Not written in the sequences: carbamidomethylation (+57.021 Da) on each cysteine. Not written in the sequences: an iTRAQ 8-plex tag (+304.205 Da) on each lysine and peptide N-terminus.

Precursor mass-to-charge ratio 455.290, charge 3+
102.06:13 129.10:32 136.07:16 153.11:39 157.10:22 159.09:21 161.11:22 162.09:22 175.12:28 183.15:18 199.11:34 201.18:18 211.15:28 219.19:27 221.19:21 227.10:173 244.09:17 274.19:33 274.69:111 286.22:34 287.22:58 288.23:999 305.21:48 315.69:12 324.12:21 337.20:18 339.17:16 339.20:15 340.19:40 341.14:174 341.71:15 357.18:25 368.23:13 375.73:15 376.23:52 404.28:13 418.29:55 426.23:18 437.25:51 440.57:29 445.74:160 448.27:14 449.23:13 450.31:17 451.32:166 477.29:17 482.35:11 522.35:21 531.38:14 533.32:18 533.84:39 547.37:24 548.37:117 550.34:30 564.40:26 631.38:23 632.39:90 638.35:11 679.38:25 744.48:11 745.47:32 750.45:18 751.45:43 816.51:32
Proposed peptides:
  LVDIAPK - high
PTMs: only the fixed ones
Molecular formula: C49[13C]14H110N14[15N]2O16
Theoretical neutral mass: 1362.8696 Da
Matched intensity: 19%
Bond coverage: 5 of 6
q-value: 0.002
Organism: Phaeodactylum tricornutum
Measured neutral mass: 1362.848 Da
Interpreted peaks: y2++ at 274.69 | cleaved tag at 305.21 | b1+ at 418.29 | y1+ at 451.32 | y2+ at 548.37 | b3+ at 632.39 | b4+ at 745.47 | b5+ at 816.51

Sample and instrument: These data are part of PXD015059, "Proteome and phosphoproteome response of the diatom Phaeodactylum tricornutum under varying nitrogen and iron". In terms of species, the sample is from Phaeodactylum tricornutum. Sample conditions: material: cells. Proteins were cut into peptides with trypsin. The mass spectrometer used for acquisition was LTQ Orbitrap Velos.